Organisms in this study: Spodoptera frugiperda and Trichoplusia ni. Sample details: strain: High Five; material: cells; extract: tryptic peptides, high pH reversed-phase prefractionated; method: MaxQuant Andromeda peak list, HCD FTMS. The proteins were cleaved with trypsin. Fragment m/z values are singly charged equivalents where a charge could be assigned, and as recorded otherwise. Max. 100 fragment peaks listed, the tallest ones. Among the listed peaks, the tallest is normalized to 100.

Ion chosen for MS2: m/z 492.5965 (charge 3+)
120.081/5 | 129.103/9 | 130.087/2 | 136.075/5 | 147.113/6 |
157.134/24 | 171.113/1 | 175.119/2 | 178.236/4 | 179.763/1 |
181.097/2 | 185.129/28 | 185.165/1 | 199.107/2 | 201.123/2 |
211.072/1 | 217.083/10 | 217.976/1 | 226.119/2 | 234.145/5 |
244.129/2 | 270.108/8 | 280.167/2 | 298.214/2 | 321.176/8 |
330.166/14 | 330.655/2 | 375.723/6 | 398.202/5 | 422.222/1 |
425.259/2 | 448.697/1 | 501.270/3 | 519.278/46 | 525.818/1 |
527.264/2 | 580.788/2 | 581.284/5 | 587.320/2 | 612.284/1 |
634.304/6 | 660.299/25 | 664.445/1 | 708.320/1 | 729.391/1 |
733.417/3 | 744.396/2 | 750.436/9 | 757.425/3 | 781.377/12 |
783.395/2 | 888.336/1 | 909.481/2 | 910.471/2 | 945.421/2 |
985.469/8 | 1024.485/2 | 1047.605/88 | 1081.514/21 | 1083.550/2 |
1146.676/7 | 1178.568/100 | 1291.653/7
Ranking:
#1 ALIPGDKFDPTSSK, 0.99
Molecular formula: C66H106N16O22
Mass error: +0.6 ppm
Bond coverage: 11 of 13
Taxon: Trichoplusia ni
Annotated peaks: F immonium at 120.081; y(1)-H2O at 129.103; y(1)-NH3 at 130.087; y(1) at 147.113; a(2) at 157.134; int PT-CO at 171.113; int PT-H2O at 181.097; b(2) at 185.129; int PT at 199.107; y(2) at 234.145; int DK at 244.129; int PGD at 270.108; b(3) at 298.214; y(3) at 321.176; int PGDK at 398.202; y(4) at 422.222; y(5)-H2O at 501.270; y(5) at 519.278; y(11)-H2O++ at 580.788; y(6) at 634.304; int PGDKFD at 660.299; y(7) at 781.377; y(9) at 1024.485; y(10) at 1081.514; y(11) at 1178.568; y(12) at 1291.653